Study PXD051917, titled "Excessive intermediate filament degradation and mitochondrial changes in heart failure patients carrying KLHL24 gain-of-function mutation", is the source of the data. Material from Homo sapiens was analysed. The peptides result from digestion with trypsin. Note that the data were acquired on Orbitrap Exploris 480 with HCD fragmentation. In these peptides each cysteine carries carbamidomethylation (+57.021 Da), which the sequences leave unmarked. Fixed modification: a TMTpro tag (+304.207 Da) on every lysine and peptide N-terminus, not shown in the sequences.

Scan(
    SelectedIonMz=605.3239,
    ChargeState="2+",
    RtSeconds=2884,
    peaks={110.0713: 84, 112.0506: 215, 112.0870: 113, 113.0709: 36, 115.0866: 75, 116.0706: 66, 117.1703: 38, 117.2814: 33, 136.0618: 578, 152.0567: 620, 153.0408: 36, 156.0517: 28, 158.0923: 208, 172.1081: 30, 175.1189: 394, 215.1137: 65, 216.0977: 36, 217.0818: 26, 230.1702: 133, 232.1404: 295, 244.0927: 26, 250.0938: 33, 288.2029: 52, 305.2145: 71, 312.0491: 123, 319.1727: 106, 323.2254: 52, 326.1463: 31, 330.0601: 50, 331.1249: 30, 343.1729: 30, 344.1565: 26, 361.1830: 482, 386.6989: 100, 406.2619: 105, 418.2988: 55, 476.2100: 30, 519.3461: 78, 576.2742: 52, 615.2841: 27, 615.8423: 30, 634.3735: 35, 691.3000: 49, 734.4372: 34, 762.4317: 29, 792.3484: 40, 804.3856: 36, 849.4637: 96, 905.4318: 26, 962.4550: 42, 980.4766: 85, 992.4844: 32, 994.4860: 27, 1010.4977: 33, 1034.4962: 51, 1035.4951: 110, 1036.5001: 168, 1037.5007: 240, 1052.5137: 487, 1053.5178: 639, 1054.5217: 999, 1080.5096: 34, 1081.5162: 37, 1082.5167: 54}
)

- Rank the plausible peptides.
  TLSQDEGR
Chance of being right: 99%
Runners-up: -

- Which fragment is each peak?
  {"y3": 361.18, "y1": 175.12, "y2": 232.14, "y1-NH3": 158.09, "Imm-R-NH3": 112.09, "b1": 406.26, "b5": 849.46, "b2": 519.35, "cleaved tag": 305.21, "y2-NH3": 215.11, "y6": 691.30, "y7": 804.39, "b4": 734.44, "y3-H2O": 343.17, "y4": 476.21, "internal SQD": 331.12, "y3-NH3": 344.16}

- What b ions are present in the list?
  b1, b2, b4 and b5.